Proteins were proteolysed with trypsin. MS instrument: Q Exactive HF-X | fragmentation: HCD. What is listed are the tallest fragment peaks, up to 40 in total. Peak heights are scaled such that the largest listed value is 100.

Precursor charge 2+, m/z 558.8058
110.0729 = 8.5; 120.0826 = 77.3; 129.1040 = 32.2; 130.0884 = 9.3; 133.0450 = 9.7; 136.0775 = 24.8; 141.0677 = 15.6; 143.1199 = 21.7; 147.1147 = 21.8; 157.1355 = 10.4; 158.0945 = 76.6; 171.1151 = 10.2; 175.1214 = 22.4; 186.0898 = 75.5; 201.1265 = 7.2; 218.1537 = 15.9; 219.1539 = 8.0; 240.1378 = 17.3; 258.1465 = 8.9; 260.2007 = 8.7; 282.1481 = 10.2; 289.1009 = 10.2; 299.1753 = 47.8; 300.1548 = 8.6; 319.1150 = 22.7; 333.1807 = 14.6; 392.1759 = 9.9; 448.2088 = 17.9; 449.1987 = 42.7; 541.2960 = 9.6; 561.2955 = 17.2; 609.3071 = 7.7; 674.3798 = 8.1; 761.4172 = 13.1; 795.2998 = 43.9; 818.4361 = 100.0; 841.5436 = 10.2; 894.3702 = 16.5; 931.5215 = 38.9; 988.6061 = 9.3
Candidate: NAIGSIIDDAK
Est. probability: 99%
Modified residues: none
Monoisotopic mass: 1115.5823 Da
Precursor mass error: +13.2 ppm
Backbone bonds with an ion: 9 of 10
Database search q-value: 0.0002
Precursor neutral mass: 1115.597 Da
Order taken from the database: N1-A2
Labelled peaks: 129.1040: y1-H2O | 130.0884: y1-NH3 | 143.1199: int. IG-CO | 147.1147: y1 | 158.0945: a2 | 171.1151: int. IG | 186.0898: b2 | 201.1265: y2-NH3 | 218.1537: y2 | 240.1378: int. IGS-H2O | 258.1465: int. IGS | 282.1481: b3-NH3 | 299.1753: b3 | 333.1807: y3 | 448.2088: y4 | 561.2955: y5 | 674.3798: y6 | 761.4172: y7 | 818.4361: y8 | 931.5215: y9